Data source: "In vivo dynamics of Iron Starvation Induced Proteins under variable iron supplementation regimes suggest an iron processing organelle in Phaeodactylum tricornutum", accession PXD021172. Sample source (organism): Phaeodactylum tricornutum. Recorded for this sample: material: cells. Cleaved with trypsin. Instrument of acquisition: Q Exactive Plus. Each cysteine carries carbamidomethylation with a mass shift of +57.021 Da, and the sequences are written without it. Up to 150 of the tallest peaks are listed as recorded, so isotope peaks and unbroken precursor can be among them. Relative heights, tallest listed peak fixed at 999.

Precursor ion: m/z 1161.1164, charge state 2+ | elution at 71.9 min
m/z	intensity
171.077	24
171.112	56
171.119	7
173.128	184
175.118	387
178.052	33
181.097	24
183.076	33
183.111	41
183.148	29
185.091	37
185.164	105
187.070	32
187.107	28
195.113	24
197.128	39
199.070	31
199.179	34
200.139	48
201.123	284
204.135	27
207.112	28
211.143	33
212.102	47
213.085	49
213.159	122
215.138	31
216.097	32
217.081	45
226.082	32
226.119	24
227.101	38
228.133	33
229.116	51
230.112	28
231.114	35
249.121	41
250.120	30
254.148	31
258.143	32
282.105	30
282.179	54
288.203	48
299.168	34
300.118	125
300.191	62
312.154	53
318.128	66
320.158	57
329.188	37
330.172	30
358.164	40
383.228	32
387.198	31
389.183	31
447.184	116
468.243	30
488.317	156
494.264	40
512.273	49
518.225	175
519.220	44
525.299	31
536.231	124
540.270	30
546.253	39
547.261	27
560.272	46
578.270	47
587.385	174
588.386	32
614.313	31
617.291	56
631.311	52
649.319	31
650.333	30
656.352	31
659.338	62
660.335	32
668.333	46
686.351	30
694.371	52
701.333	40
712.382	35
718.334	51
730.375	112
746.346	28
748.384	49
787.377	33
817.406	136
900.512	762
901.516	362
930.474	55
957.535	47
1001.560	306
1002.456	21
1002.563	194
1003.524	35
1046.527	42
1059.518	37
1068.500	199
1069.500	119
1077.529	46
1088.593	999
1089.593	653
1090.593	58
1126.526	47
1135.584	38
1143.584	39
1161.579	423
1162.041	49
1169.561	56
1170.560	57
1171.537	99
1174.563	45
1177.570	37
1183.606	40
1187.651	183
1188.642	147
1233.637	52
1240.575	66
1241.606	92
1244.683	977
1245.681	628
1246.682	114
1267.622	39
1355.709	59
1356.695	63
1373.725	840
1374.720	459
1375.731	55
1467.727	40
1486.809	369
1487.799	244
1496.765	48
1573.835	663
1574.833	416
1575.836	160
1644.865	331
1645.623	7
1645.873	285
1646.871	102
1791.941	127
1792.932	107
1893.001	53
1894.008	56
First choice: VLSETFASLEGVSTPSEVSLLR
ID confidence: 99%
Share of listed intensity explained: 73%; Bonds covered: 17 of 21; Observed mass: 2320.218 Da; Order not shown by the fragments: V1-L2, P15-E17, S19-L20
Assignments: 173.128 (int. LS-CO) | 175.118 (y1) | 183.111 (int. LS-H2O) | 185.091 (int. PS) | 185.164 (a2) | 187.070 (int. EG) | 187.107 (int. VS) | 199.070 (int. SE-H2O) | 201.123 (int. LS) | 213.159 (b2) | 217.081 (int. SE) | 229.116 (int. EV) | 231.114 (int. TF-H2O) | 249.121 (int. TF) | 282.179 (b3-H2O) | 288.203 (y2) | 300.118 (int. SET-H2O) | 300.191 (b3) | 318.128 (int. SET) | 320.158 (int. TFA) | 488.317 (y4) | 512.273 (b5-H2O) | 587.385 (y5) | 588.386 (y5 iso1) | 659.338 (b6-H2O) | 660.335 (b6-H2O iso1) | 730.375 (b7-H2O) | 748.384 (b7) | 817.406 (b8-H2O) | 900.512 (y8) | 901.516 (y8 iso1) | 1001.560 (y9) | 1002.563 (y9 iso1) | 1046.527 (y20-NH3(2+)) | 1059.518 (b10-H2O) | 1077.529 (b10) | 1088.593 (y10) | 1089.593 (y10 iso1) | 1090.593 (y10 iso2) | 1187.651 (y11) | 1233.637 (b12) | 1244.683 (y12) | 1245.681 (y12 iso1) | 1246.682 (y12 iso2) | 1355.709 (y13-H2O) | 1356.695 (y13-NH3) | 1373.725 (y13) | 1374.720 (y13 iso1) | 1375.731 (y13 iso2) | 1486.809 (y14) | 1573.835 (y15) | 1574.833 (y15 iso1) | 1575.836 (y15 iso2) | 1644.865 (y16) | 1645.873 (y16 iso1) | 1646.871 (y16 iso2) | 1791.941 (y17) | 1792.932 (y17 iso1) | 1893.001 (y18) | 1894.008 (y18 iso1)